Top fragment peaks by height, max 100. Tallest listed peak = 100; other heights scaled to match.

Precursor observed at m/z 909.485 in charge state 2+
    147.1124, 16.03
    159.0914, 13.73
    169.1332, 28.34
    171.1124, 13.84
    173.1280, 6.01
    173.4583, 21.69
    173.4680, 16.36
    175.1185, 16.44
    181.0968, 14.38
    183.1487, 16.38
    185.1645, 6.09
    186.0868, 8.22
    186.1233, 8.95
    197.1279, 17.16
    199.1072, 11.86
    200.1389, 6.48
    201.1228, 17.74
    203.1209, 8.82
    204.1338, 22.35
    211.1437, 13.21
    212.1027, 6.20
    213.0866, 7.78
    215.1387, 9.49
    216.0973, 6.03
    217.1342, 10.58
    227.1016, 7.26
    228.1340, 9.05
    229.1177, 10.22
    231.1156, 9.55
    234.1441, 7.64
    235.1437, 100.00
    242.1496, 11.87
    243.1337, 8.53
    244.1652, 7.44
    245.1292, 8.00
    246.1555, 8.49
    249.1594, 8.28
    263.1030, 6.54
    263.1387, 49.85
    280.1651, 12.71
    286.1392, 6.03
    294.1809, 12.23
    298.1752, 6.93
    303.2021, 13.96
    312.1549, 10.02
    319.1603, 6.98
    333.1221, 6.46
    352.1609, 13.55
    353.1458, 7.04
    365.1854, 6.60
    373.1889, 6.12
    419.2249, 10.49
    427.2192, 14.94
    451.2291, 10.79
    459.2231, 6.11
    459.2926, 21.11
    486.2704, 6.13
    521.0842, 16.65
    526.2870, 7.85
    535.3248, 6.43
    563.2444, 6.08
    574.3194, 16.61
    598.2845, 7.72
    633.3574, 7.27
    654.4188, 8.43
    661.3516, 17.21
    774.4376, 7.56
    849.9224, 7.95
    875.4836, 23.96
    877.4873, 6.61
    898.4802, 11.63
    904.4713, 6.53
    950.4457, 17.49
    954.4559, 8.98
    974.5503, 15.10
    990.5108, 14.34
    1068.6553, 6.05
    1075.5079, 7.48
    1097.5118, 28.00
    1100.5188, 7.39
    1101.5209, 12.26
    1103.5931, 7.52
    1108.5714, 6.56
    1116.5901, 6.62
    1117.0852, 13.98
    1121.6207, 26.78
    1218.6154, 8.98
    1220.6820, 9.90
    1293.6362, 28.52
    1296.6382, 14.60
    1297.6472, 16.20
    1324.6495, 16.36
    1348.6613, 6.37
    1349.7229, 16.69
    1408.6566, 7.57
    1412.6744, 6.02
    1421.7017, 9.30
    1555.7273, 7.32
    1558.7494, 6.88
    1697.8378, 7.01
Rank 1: GNPTVEVFVTLSN[+0.9840]GVVGK - 0.99
Modified residues: deamidation on N13
Molecular formula: C81H132N20O27
Theoretical neutral mass: 1816.9571 Da
Matched intensity: 24%
Bonds covered: 12 of 17
Measured neutral mass: 1816.955 Da
Peak identities:
y1	147.1124
y2-H2O	186.1233
y2	204.1338
int. PTV-H2O	280.1651
int. PTV	298.1752
y3	303.2021
b4-H2O	352.1609
b4-NH3	353.1458
int. PTVE	427.2192
b5-H2O	451.2291
y5	459.2926
int. PTVEV	526.2870
y6	574.3194
b6	598.2845
y7	661.3516
y8	774.4376
y9	875.4836
y10	974.5503
y11	1121.6207
y12	1220.6820
y13	1349.7229

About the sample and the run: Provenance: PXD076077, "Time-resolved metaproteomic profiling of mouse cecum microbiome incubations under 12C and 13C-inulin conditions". The proteins had been digested by trypsin. Instrument: Orbitrap Fusion (fragmentation by HCD).